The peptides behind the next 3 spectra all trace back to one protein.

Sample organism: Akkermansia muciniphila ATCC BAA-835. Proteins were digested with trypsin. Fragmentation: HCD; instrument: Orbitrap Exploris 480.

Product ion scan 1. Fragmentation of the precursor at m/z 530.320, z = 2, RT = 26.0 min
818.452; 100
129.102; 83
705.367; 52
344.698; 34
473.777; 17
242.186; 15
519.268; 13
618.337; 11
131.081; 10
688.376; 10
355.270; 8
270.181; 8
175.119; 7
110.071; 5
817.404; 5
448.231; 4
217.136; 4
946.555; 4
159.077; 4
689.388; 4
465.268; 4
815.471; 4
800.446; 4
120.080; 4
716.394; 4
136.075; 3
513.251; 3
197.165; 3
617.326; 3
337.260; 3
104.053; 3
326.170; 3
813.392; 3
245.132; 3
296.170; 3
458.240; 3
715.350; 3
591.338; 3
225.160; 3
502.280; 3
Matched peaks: 175.119 y1 +R; 448.231 y3 +WS; 519.268 y4 +A; 618.337 y5 +V; 705.367 y6 +S; 818.452 y7 +L; 946.555 y8 +K; 473.777 y8^2; 242.186 b2 +LK; 355.270 b3 +L; 800.446 y7-18; 465.268 y8-17^2; 225.160 b2-17; 337.260 b3-18
ID: LKLSVAWSR, 99%

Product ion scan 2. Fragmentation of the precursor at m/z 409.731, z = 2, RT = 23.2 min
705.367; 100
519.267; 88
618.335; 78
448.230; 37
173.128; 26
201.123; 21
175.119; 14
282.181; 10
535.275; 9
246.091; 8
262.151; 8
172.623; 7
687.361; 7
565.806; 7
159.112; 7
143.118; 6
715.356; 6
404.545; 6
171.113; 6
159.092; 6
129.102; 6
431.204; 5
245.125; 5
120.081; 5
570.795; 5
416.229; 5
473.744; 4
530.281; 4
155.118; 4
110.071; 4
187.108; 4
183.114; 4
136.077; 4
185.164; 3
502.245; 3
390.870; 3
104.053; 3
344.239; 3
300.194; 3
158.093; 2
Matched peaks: 175.119 y1 +R; 262.151 y2 +S; 448.230 y3 +W; 519.267 y4 +A; 618.335 y5 +V; 705.367 y6 +S; 201.123 b2 +LS; 300.194 b3 +V; 158.093 y1-17; 245.125 y2-17; 431.204 y3-17; 502.245 y4-17; 687.361 y6-18; 183.114 b2-18; 282.181 b3-18; 173.128 a2; 143.118 int(VA-28); 159.112 int(SV-28); 171.113 int(VA); 187.108 int(SV); 159.092 imm(W)
ID: LSVAWSR, 99%

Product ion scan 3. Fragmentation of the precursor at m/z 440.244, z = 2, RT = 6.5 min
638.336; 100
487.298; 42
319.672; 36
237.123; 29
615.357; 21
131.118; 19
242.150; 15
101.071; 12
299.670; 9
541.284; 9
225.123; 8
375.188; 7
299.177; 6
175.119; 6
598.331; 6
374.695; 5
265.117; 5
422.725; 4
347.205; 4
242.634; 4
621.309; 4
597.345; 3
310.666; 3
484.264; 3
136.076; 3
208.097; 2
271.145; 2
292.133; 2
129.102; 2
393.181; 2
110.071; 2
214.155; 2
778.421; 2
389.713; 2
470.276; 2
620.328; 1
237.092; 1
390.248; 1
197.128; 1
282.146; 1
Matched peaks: 175.119 y1 +R; 347.205 y3 +TA; 484.264 y4 +H; 242.634 y4^2; 541.284 y5 +G; 271.145 y5^2; 638.336 y6 +P; 319.672 y6^2; 242.150 b2 +LQ; 620.328 y6-18; 621.309 y6-17; 310.666 y6-18^2; 374.695 y7-18^2; 375.188 y7-17^2; 225.123 b2-17; 214.155 a2; 101.071 imm(Q); 110.071 imm(H)
ID: LQPGHTAR, 99%
Looks chimeric with: TYQPSKR, 2+, precursor 440.24. Ions: 265.117 b2; 390.248 y3; 487.298 y4; 615.357 y5; 778.421 y6

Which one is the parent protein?
assimilatory sulfite reductase (NADPH) (Amuc_0631, B2UPJ1).

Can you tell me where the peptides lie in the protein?
LQPGHTAR (207-214), LKLSVAWSR (289-297), LSVAWSR (291-297).

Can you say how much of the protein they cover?
Sequence coverage: 17/376 residues, 5%.